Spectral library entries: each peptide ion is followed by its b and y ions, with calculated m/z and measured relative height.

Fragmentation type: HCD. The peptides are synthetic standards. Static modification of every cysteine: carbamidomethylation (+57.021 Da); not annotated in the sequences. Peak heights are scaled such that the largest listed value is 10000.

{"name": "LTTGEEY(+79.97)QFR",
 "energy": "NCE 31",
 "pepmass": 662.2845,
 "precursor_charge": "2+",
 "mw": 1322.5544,
 "peak_list": [[175.119, 1400, "y1"], [215.139, 2600, "b2"], [322.187, 1400, "y2"], [373.208, 100, "b4"], [411.663, 400, "y5++"], [450.246, 1100, "y3"], [476.184, 500, "y6++"], [504.695, 900, "y7++"], [555.219, 3601, "y8++"], [605.742, 700, "y9++"], [693.276, 3899, "y4"], [822.318, 5400, "y5"], [951.361, 1200, "y6"], [1008.382, 10000, "y7"], [1109.430, 10000, "y8"], [1210.478, 1500, "y9"]]}

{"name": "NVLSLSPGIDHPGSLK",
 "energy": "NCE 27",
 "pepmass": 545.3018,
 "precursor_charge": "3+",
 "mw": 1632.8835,
 "peak_list": [[147.113, 300, "y1"], [214.119, 5298, "b2"], [327.203, 1600, "b3"], [414.235, 300, "b4"], [462.251, 300, "y9++"], [501.303, 1600, "y5"], [510.777, 10000, "y10++"], [554.293, 6602, "y11++"], [610.835, 1700, "y12++"], [638.362, 800, "y6"], [654.351, 4500, "y13++"], [710.893, 8599, "y14++"], [711.404, 5298, "b7"], [753.389, 1100, "y7"], [866.473, 200, "y8"], [923.495, 800, "y9"], [1020.547, 5801, "y10"], [1107.579, 1200, "y11"], [1220.663, 200, "y12"]]}

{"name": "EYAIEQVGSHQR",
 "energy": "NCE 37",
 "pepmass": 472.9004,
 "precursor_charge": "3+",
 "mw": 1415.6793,
 "peak_list": [[175.119, 2100, "y1"], [220.622, 800, "y3++"], [264.138, 400, "y4++"], [292.649, 1200, "y5++"], [293.113, 600, "b2"], [303.178, 1700, "y2"], [342.183, 900, "y6++"], [364.150, 300, "b3"], [406.212, 100, "y7++"], [440.236, 1400, "y3"], [470.733, 300, "y8++"], [527.268, 1801, "y4"], [584.290, 10000, "y5"], [683.358, 5801, "y6"], [811.417, 2000, "y7"], [940.460, 1801, "y8"]]}

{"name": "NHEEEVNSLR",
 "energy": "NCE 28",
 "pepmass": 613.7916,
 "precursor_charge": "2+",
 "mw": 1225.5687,
 "peak_list": [[175.119, 1000, "y1"], [252.109, 10000, "b2"], [288.203, 200, "y2"], [375.235, 500, "y3"], [381.152, 2900, "b3"], [489.278, 1200, "y4"], [510.194, 900, "b4"], [556.770, 7202, "y9++"], [588.346, 1400, "y5"], [639.237, 700, "b5"], [717.389, 1801, "y6"], [738.305, 400, "b6"], [846.432, 4600, "y7"], [852.348, 200, "b7"], [975.474, 8301, "y8"], [1052.464, 100, "b9"]]}

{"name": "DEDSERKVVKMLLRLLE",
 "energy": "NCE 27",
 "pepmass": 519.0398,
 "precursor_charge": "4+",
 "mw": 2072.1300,
 "peak_list": [[148.060, 1035, "y1"], [245.077, 1379, "b2"], [477.582, 345, "b12+++"], [499.994, 345, "y12+++"], [572.018, 1379, "y14+++"], [593.807, 1035, "b10++"], [605.005, 690, "b15+++"], [610.361, 10000, "y15+++"], [642.700, 2413, "b16+++"], [653.375, 690, "y16+++"], [756.498, 345, "y6"]]}

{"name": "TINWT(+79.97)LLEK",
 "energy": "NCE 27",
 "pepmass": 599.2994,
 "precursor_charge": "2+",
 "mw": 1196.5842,
 "peak_list": [[147.113, 800, "y1"], [215.139, 4299, "b2"], [329.182, 1000, "b3"], [389.239, 600, "y3"], [435.212, 500, "y6++"], [492.234, 900, "y7++"], [502.324, 600, "y4"], [683.338, 600, "y5"], [869.417, 1500, "y6"], [983.460, 10000, "y7"]]}